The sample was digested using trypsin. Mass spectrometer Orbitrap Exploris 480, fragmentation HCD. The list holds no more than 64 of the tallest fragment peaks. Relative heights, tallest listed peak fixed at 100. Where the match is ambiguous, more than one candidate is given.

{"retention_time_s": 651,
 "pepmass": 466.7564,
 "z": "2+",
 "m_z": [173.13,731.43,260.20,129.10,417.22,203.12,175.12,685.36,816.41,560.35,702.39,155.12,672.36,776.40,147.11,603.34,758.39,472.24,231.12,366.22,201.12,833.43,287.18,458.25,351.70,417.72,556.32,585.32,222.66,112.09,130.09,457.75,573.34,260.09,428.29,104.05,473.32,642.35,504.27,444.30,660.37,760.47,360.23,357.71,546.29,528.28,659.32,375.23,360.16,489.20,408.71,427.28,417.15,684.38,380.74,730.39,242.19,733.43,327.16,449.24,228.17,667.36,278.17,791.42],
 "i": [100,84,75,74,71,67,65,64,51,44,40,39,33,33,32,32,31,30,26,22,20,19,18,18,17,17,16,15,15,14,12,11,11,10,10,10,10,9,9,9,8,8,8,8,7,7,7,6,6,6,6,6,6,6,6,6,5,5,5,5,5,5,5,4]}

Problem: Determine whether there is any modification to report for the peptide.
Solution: No reportable modification.

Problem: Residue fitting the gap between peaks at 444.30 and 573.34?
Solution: gap=129.04; residue=glutamate (E); residue mass=129.04

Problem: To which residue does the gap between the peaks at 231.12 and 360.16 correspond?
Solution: Difference 129.04, in line with glutamate (E) (residue mass 129.04).

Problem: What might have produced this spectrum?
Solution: VMEELRR (99%)

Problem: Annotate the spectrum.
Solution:
  175.12 y1
  444.30 y3
  573.34 y4
  287.18 y4++
  702.39 y5
  351.70 y5++
  833.43 y6
  417.22 y6++
  231.12 b2
  360.16 b3
  489.20 b4
  758.39 b6
  427.28 y3-NH3
  556.32 y4-NH3
  278.17 y4-H2O++
  684.38 y5-H2O
  685.36 y5-NH3
  816.41 y6-NH3
  408.71 y6-NH3++
  203.12 a2
  730.39 a6
  457.75 prec-H2O++
  458.25 prec-NH3++
  528.28 internal-EELR
  104.05 immonium M
  112.09 immonium R-NH3

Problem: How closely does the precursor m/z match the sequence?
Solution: The deviation from the calculated m/z of 466.7527 is +7.8 ppm.